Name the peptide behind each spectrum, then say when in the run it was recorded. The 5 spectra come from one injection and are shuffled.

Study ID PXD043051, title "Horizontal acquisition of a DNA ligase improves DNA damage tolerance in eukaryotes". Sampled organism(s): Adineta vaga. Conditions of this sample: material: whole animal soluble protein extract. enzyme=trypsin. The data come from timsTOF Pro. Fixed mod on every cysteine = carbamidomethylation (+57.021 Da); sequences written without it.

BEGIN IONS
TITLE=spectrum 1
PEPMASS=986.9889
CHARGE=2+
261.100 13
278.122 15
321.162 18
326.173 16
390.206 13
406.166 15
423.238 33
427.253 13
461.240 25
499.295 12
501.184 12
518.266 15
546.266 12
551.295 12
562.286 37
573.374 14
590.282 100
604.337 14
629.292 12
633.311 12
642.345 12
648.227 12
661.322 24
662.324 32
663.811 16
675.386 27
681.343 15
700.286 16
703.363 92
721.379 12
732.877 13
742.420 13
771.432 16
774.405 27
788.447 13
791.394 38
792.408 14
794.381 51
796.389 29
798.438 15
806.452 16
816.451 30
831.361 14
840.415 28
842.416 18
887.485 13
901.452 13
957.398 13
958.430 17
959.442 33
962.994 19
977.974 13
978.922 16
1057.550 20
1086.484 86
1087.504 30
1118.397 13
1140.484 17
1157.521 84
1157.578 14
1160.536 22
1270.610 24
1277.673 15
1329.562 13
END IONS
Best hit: AIFEEILAEYNEQFTR
P(correct): 99%
Explained peaks:
- y3, 423.238
- internal EILA, 427.253
- b4, 461.240
- y4, 551.295
- a5, 562.286
- b5, 590.282
- y5-H2O, 662.324
- b6, 703.363
- y6, 794.381
- b7-H2O, 798.438
- b7, 816.451
- b8, 887.485
- p-H2O^2+, 977.974
- y8, 1086.484
- y9-NH3, 1140.484
- y9, 1157.521
- y10, 1270.610
RT: 93.1 min

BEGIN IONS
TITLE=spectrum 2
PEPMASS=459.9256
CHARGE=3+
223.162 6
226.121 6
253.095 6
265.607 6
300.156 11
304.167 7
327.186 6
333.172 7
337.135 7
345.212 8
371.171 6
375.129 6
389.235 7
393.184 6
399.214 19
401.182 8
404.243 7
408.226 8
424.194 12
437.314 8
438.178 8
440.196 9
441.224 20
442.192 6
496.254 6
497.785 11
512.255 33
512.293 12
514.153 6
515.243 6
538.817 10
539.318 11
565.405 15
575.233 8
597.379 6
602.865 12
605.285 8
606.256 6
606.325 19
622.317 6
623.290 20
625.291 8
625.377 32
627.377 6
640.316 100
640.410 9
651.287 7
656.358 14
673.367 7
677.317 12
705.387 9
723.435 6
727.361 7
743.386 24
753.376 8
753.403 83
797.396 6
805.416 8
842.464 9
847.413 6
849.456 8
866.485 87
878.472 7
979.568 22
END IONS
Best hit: [Acetyl]-MKPILLQAHER
P(correct): 99%
Explained peaks:
- y2, 304.167
- y3-NH3, 424.194
- internal PILL, 437.314
- y3, 441.224
- y4, 512.255
- b4, 512.293
- y9^2+, 538.817
- y9^2+ 13C, 539.318
- a5, 597.379
- y10^2+, 602.865
- y5-H2O, 622.317
- y5-NH3, 623.290
- b5, 625.377
- y5, 640.316
- y6, 753.403
- y7-NH3, 849.456
- y7, 866.485
- y8, 979.568
RT: 39.8 min

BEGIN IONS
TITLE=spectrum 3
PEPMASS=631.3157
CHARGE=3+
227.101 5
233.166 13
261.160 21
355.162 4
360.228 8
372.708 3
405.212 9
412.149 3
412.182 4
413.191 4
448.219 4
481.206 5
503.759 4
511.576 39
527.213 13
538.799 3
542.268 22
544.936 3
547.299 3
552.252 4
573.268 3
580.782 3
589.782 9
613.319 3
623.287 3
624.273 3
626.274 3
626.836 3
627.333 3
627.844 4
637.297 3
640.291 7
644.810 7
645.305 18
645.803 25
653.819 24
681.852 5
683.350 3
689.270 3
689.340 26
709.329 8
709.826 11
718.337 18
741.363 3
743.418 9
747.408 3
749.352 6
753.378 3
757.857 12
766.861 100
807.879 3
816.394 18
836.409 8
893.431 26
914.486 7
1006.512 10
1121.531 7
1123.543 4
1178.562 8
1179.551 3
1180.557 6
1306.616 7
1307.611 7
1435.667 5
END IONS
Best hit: FIVPEQGDLGFFHTER
P(correct): 99%
Explained peaks:
- internal PE, 227.101
- a2, 233.166
- b2, 261.160
- internal PEQ, 355.162
- b3, 360.228
- y3, 405.212
- internal PEQG, 412.182
- y8^2+, 503.759
- y13^3+, 511.576
- internal PEQGD, 527.213
- y4, 542.268
- y10-H2O^2+, 580.782
- y10^2+, 589.782
- internal PEQGDL, 640.291
- y11-H2O^2+, 644.810
- y11-NH3^2+, 645.305
- y11-NH3^2+ 13C, 645.803
- y11^2+, 653.819
- y5, 689.340
- y12-H2O^2+, 709.329
- y12-NH3^2+, 709.826
- y12^2+, 718.337
- y13-H2O^2+, 757.857
- y13^2+, 766.861
- y14-NH3^2+, 807.879
- y14^2+, 816.394
- y6, 836.409
- y7, 893.431
- y8, 1006.512
- y9, 1121.531
- y10, 1178.562
- y11, 1306.616
- y11 13C, 1307.611
- y12, 1435.667
RT: 71.9 min

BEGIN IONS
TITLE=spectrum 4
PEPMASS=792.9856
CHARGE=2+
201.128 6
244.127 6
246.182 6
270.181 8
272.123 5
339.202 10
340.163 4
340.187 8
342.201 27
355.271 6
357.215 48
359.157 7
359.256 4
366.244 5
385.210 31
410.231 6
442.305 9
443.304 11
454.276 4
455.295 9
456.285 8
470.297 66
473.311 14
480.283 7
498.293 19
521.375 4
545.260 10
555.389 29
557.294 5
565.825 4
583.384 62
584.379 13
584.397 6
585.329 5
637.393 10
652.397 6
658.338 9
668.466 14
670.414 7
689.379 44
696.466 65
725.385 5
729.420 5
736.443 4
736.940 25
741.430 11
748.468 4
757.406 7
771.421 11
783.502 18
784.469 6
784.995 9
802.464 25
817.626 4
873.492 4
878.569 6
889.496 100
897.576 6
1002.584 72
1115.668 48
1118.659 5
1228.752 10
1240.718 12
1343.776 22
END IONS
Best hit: LKEVLISLSEQVVK
P(correct): 99%
Explained peaks:
- y2, 246.182
- internal KEV-H2O, 339.202
- internal EVL, 342.201
- internal KEV, 357.215
- a4, 442.305
- y4-H2O, 455.295
- y4-NH3, 456.285
- b4, 470.297
- y4, 473.311
- a5, 555.389
- b5, 583.384
- y5-NH3, 585.329
- a6, 668.466
- y6, 689.379
- b6, 696.466
- y13^2+, 736.443
- b7, 783.502
- p-NH3^2+, 784.469
- y7, 802.464
- b8-H2O, 878.569
- y8, 889.496
- y9, 1002.584
- y10, 1115.668
- b11, 1240.718
- y12, 1343.776
RT: 71.8 min

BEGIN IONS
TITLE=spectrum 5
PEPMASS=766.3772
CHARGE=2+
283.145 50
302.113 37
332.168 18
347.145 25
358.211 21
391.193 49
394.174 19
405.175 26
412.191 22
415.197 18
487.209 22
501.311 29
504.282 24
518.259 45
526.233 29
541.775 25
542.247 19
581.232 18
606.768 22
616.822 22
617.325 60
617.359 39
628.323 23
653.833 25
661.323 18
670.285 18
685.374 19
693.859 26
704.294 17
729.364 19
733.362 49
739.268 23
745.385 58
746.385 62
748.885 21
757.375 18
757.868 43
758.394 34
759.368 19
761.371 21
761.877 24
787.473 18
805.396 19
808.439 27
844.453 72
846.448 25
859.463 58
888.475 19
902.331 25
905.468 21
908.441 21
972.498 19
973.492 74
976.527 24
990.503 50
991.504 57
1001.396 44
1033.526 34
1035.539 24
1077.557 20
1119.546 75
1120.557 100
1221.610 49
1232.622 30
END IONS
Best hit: YFTFEVQVLDDR
P(correct): 99%
Explained peaks:
- a2, 283.145
- b3-H2O, 394.174
- y3, 405.175
- b3, 412.191
- y4, 518.259
- y5, 617.325
- b5-H2O, 670.285
- y6, 745.385
- p-H2O^2+, 757.375
- p-NH3^2+, 757.868
- y7, 844.453
- y8, 973.492
- y9, 1120.557
- y10, 1221.610
RT: 77.5 min